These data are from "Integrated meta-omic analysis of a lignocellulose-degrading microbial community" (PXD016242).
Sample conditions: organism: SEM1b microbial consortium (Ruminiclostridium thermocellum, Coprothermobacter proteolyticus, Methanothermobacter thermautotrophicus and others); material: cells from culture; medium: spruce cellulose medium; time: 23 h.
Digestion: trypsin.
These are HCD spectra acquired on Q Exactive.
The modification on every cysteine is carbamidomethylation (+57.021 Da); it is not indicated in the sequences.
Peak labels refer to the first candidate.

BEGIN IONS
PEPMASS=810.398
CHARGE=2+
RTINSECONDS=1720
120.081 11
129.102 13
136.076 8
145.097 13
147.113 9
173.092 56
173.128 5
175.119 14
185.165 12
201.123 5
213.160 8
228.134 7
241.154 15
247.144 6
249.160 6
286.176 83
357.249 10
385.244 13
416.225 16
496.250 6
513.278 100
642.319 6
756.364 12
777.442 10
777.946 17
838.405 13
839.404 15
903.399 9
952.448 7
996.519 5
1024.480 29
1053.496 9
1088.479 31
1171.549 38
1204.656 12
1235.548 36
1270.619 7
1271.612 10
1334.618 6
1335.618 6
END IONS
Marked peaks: 175.119 y1 +R, 416.225 y4 +PGS, 513.278 y5 +P, 642.319 y6 +E, 756.364 y7 +N, 903.399 y8 +M(ox), 1088.479 y10 +GQ, 1235.548 y11 +F, 1334.618 y12 +V, 173.092 b2 +TA, 286.176 b3 +L, 385.244 b4 +V, 496.250 y5-17, 839.404 y8-64, 1024.480 y10-64, 1171.549 y11-64, 1270.619 y12-64, 145.097 a2, 357.249 a4, 185.165 int. LV-28, 213.160 int. LV, 247.144 int. VF, 120.081 imm. F, 1335.618 y12 iso1
Proposed peptides:
  TALVFGQM(ox)NEPPGSR (0.99)
Molecular formula: C69H110N20O23S
Calculated monoisotopic mass: 1618.7773 Da
Matched intensity: 78%
Backbone bonds with an ion: 10 of 14
Source protein: ATP synthase subunit beta (atpD, A3DIM9)
Protein positions: 206-220
Species: Acetivibrio thermocellus
Precursor neutral mass: 1618.781 Da
Order not shown by the fragments: T1-A2, G6-Q7, P12-S14